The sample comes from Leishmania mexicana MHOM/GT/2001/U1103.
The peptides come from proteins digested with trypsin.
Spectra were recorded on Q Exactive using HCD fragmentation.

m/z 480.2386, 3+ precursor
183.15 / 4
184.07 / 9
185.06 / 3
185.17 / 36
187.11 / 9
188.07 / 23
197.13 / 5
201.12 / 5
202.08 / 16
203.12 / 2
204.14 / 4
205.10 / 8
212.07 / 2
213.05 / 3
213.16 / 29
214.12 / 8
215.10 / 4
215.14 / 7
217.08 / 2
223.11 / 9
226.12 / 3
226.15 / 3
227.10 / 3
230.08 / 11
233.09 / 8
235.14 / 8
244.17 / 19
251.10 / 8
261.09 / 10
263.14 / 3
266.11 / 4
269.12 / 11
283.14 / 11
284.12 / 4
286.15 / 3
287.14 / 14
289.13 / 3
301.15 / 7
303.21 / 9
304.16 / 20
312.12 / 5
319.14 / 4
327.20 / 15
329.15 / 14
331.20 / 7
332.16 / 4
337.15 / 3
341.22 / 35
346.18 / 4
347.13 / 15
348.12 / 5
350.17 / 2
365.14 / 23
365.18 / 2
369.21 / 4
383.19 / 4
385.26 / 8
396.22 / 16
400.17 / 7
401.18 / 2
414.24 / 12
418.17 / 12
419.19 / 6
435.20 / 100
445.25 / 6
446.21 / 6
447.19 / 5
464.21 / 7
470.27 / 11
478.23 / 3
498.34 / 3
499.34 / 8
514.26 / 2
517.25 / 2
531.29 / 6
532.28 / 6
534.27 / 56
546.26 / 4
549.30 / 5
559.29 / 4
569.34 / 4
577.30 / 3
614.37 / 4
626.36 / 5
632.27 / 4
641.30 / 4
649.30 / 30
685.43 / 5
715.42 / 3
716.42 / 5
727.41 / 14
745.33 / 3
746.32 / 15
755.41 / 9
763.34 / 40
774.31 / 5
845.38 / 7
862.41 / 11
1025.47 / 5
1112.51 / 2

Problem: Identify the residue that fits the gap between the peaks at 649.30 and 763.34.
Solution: A difference of 114.04 is observed; it matches asparagine (N), residue mass 114.04.

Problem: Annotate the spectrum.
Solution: 304.16 (y2); 435.20 (y3); 534.27 (y4); 649.30 (y5); 763.34 (y6); 862.41 (y7); 1025.47 (y8); 1112.51 (y9); 213.16 (b2); 327.20 (b3); 414.24 (b4); 577.30 (b5); 286.15 (y2-H2O); 287.14 (y2-NH3); 418.17 (y3-NH3); 517.25 (y4-NH3); 632.27 (y5-NH3); 745.33 (y6-H2O); 746.32 (y6-NH3); 845.38 (y7-NH3); 396.22 (b4-H2O); 559.29 (b5-H2O); 185.17 (a2); 549.30 (a5); 184.07 (internal NS-H2O); 187.11 (internal DV-CO); 202.08 (internal NS); 214.12 (internal VN); 215.10 (internal DV); 223.11 (internal SY-CO); 230.08 (internal ND); 233.09 (internal ME-CO); 235.14 (internal YV-CO); 251.10 (internal SY); 261.09 (internal ME); 263.14 (internal YV); 283.14 (internal VNS-H2O); 301.15 (internal VNS); 329.15 (internal VND); 332.16 (internal SYV-H2O); 347.13 (internal NSY-H2O); 350.17 (internal SYV); 365.14 (internal NSY); 464.21 (internal VNSY)

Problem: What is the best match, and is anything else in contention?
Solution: IVNSYVNDVMER
Confidence: near certain

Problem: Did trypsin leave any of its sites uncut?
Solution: Zero missed sites.

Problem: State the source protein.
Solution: Histone H2B (LMXM_09_1340, E9AMY6), residues 45 to 56; the same sequence is also encoded elsewhere (other genes: 2).

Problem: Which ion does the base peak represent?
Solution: Ion: y3. m/z: 435.20. Corresponds to the last 3 residues (MER), charge 1+.

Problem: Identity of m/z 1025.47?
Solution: Ion y8 is the peak at m/z 1025.47: the last 8 residues (YVNDVMER), charge 1+.